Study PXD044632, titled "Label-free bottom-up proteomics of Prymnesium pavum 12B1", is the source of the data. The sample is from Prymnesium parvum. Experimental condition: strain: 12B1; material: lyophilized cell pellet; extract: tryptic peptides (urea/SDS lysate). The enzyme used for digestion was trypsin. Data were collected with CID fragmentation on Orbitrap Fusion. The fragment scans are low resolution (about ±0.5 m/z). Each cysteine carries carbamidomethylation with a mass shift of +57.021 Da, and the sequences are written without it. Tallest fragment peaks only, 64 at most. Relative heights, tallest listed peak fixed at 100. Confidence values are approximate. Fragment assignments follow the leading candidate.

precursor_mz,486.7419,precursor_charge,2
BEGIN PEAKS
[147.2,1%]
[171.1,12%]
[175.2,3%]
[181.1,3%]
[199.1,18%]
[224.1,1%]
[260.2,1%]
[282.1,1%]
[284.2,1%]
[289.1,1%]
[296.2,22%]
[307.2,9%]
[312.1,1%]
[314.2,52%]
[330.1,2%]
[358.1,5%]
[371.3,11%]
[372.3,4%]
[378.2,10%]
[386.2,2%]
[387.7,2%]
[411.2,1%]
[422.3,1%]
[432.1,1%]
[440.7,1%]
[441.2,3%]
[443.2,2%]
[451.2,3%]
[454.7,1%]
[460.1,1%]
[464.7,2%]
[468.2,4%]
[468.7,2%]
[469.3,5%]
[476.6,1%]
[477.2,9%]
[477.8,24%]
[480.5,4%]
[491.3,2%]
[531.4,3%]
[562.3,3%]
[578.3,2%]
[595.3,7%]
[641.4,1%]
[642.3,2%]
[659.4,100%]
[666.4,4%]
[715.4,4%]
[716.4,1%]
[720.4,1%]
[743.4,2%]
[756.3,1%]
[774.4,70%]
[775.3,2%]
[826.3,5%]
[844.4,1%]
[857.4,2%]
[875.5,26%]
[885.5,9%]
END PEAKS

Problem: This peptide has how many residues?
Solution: The peptide has 9 residues.

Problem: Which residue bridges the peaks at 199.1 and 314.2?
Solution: Difference 115.1, in line with aspartate (D) (residue mass 115.0).

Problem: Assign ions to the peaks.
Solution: 171.1 a(2) | 181.1 b(2)-H2O | 199.1 b(2) | 296.2 b(3)-H2O | 307.2 y(2) | 314.2 b(3) | 378.2 y(3) | 477.8 parent-H2O++ | 491.3 y(4) | 562.3 y(5) | 595.3 b(6) | 659.4 y(6) | 666.4 b(7) | 774.4 y(7) | 775.3 y(7) 13C | 826.3 b(8) | 875.5 y(8)

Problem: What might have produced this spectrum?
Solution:
- PTDPALACK	0.99

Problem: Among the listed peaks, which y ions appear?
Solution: y2, y3, y4, y5, y6, y7 and y8.

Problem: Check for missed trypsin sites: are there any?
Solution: No.

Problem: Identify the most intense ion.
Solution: m/z 659.4 = y(6); the last 6 residues (PALACK), charge 1+.

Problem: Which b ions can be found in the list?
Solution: b2, b3, b6, b7 and b8.